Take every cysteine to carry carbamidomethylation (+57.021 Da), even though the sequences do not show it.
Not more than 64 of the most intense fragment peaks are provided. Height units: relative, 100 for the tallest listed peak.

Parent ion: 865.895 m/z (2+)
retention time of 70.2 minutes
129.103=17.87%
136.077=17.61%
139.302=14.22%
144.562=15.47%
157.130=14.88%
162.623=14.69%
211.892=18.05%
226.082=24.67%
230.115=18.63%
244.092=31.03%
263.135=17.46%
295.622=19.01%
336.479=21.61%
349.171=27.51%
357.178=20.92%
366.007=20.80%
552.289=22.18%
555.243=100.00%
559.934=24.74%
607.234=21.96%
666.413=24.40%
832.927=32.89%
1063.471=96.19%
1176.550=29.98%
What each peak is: [(129.103, "y1-H2O"), (349.171, "y3"), (357.178, "internal-INE"), (555.243, "b5"), (1063.471, "y9"), (1176.550, "y10")]
Peptide: (pyro)-QSINELNNTQEQSDK - about even

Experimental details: Experimental condition: organism: Helicobacter pylori. The protein sample was treated with trypsin for digestion.